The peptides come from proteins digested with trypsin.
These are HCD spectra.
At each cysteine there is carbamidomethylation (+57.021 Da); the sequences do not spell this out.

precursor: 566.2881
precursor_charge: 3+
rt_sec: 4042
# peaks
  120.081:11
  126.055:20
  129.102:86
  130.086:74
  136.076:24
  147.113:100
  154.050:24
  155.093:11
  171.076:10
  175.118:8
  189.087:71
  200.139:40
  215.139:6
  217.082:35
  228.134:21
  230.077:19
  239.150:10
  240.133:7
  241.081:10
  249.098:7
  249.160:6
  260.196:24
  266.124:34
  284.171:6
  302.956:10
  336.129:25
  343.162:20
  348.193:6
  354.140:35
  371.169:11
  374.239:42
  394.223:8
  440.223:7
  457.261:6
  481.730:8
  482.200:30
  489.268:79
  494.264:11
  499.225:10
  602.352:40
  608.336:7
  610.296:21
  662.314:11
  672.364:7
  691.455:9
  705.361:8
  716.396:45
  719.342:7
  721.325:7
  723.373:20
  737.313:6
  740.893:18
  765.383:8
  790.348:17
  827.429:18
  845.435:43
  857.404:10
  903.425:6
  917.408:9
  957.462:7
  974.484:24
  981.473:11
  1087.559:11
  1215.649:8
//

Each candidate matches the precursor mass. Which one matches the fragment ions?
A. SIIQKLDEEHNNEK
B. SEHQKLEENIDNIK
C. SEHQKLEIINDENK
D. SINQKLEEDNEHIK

B, that is, SEHQKLEENIDNIK.

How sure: confident
Matched peaks: 147.113 is y1+, 260.196 is y2+, 374.239 is y3+, 489.268 is y4+, 602.352 is y5+, 716.396 is y6+, 845.435 is y7+, 974.484 is y8+, 1087.559 is y9+, 1215.649 is y10+, 608.336 is y10++, 672.364 is y11++, 740.893 is y12++, 494.264 is y12+++, 217.082 is b2+, 354.140 is b3+, 482.200 is b4+, 610.296 is b5+, 723.373 is b6+, 981.473 is b8+, 662.314 is b11++, 719.342 is b12++, 129.102 is y1-H2O+, 130.086 is y1-NH3+, 827.429 is y7-H2O+, 957.462 is y8-NH3+, 336.129 is b3-H2O+, 705.361 is b6-H2O+, 189.087 is a2+, 200.139 is internal-NI-CO, 228.134 is internal-NI, 230.077 is internal-DN, 266.124 is internal-HQ, 343.162 is internal-NID, 394.223 is internal-HQK